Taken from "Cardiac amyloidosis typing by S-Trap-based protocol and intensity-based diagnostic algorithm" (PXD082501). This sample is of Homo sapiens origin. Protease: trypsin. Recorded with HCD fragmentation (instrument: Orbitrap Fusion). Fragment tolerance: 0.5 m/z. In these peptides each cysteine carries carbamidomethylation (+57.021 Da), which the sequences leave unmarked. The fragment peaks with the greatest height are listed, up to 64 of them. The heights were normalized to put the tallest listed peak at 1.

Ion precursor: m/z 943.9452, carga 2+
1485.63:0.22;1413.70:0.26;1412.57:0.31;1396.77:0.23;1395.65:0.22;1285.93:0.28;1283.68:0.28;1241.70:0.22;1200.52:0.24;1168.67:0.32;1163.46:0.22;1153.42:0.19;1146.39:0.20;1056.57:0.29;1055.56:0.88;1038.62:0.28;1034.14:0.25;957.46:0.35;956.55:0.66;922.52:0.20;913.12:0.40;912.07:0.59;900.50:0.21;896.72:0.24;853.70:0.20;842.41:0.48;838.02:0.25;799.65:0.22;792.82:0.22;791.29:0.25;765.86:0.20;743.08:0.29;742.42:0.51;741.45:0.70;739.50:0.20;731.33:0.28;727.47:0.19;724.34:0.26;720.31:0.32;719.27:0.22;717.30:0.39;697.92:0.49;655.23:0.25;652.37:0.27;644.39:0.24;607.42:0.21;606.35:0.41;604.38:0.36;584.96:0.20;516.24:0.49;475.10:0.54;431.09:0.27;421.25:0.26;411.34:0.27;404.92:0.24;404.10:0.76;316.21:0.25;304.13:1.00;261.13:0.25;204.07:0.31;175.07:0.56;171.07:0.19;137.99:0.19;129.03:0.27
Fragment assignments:
mz,ion
175.07,y(1) +R
304.13,y(2) +E
516.24,y(4) +PD
644.39,y(5) +K
741.45,y(6) +P
842.41,y(7) +T
956.55,y(8) +N
1055.56,y(9) +V
1168.67,y(10) +I
584.96,y(10)++
1283.68,y(11) +D
1412.57,y(12) +E
404.10,b(3) +(fo)-M(ox)LD
475.10,b(4) +A
604.38,b(5) +E
719.27,b(6) +D
1146.39,b(10)
724.34,y(6)-NH3
1395.65,y(12)-NH3
261.13,a(2)
404.92,b(3) iso1
957.46,y(8) iso1
1056.57,y(9) iso1
1396.77,y(12)-NH3 iso1
1413.70,y(12) iso1
Candidate: (fo)-M(ox)LDAEDIVNTPKPDER [fair, 80%]; else something unlisted [speculative, 20%]
Neutral mass: 1885.876 Da